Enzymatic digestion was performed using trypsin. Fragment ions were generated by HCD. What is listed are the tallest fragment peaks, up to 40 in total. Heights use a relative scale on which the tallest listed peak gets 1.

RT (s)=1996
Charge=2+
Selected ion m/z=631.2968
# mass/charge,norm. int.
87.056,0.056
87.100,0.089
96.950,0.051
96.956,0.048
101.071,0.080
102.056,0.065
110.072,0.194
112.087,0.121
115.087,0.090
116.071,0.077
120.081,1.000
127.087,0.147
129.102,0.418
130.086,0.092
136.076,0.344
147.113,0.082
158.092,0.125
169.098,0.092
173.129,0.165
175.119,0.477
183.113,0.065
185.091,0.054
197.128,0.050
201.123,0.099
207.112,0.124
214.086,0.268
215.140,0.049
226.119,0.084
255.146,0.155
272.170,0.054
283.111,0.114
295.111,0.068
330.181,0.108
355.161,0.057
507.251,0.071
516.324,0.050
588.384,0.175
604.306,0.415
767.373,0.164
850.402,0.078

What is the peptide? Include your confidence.
1. LSFM[+15.9949]YPSSTGR (99%)

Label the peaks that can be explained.
R-NH3 immonium 112.087
F immonium 120.081
Y immonium 136.076
y1-NH3 158.092
a2 173.129
y1 175.119
b2-H2O 183.113
internal PS 185.091
b2 201.123
internal FM[+15.9949] 295.111
b3-H2O 330.181
y5 507.251
y6 604.306
y7 767.373
y8-CH4SO 850.402

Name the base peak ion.
m/z 120.081: F immonium, the immonium ion of phenylalanine.

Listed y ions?
y1, y5, y6 and y7.